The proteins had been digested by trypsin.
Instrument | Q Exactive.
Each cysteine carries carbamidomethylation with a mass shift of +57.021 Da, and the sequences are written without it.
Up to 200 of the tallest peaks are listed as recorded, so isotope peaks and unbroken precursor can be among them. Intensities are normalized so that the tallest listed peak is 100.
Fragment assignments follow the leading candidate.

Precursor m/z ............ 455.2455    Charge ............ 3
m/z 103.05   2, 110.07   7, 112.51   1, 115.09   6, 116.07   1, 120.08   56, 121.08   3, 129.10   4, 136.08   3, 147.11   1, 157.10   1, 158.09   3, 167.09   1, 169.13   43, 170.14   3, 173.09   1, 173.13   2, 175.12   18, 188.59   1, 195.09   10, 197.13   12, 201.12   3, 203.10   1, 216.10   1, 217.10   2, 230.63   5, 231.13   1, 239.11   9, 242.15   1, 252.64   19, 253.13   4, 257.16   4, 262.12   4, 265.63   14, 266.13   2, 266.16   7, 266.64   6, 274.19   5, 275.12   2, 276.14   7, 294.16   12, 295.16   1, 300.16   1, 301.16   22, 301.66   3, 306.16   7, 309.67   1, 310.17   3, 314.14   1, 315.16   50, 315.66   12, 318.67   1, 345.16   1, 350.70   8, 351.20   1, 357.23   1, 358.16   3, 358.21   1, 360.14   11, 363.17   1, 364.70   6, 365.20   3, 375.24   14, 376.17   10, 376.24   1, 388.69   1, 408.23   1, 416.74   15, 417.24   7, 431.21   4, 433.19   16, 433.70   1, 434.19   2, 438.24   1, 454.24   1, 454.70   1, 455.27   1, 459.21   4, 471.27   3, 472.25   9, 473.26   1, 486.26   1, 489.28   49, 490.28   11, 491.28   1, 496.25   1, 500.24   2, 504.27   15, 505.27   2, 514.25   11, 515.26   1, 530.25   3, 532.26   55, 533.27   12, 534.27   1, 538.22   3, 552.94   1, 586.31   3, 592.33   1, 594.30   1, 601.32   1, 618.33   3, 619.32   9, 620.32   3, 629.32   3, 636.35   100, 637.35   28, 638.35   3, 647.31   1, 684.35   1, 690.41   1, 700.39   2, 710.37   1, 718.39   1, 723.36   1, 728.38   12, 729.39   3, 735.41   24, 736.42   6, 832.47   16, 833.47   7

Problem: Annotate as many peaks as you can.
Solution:
y1 +R: 175.12
y2 +V: 274.19
y3 +T: 375.24
y4 +N: 489.28
y5 +F: 636.35
y5²⁺: 318.67
y6 +V: 735.41
y7 +P: 832.47
y7²⁺: 416.74
b2 +TH: 239.11
b3 +H: 376.17
b3²⁺: 188.59
b4 +G: 433.19
b4²⁺: 217.10
b5 +V: 532.26
b5²⁺: 266.64
b6 +P: 629.32
b6²⁺: 315.16
b7 +V: 728.38
b7²⁺: 364.70
y1-NH3: 158.09
y2-NH3: 257.16
y3-H2O: 357.23
y3-NH3: 358.21
y4-H2O: 471.27
y4-NH3: 472.25
y5-H2O: 618.33
y5-NH3: 619.32
y5-H2O²⁺: 309.67
y5-NH3²⁺: 310.17
y6-NH3: 718.39
b3-H2O: 358.16
b5-H2O: 514.25
b6-H2O²⁺: 306.16
b7-H2O: 710.37
b11-H2O²⁺: 586.31
a5: 504.27
a6: 601.32
a7: 700.39
int GV-CO: 129.10
int GV: 157.10
int HG-CO: 167.09
int VP-CO: 169.13
int TV-CO: 173.13
int HG: 195.09
int VP: 197.13
int TV: 201.12
int NT: 216.10
int FN: 262.12
int HH: 275.12
int HGV: 294.16
int FNT-H2O: 345.16
int FNT: 363.17
int HHGV: 431.21
Imm-H: 110.07
Imm-F: 120.08
Imm-F M+1: 121.08
int VP-CO M+1: 170.14
int HGV M+1: 295.16
b6²⁺ M+1: 315.66
b7²⁺ M+1: 365.20
y3 M+1: 376.24
y7²⁺ M+1: 417.24
b4 M+1: 434.19
y4-NH3 M+1: 473.26
y4 M+1: 490.28
y4 M+2: 491.28
a5 M+1: 505.27
b5-H2O M+1: 515.26
b5 M+1: 533.27
y5-NH3 M+1: 620.32
y5 M+1: 637.35
y5 M+2: 638.35
b7 M+1: 729.39
y6 M+1: 736.42
y7 M+1: 833.47

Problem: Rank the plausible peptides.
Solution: THHGVPVFNTVR
Confidence: very strong, 98%

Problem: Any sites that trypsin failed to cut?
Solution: No missed cleavages.

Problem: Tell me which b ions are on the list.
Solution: b2, b3, b4, b5, b6 and b7.

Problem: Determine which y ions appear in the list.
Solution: y1, y2, y3, y4, y5, y6 and y7.

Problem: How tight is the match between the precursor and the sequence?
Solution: The deviation from the calculated m/z of 455.2458 is -0.7 ppm.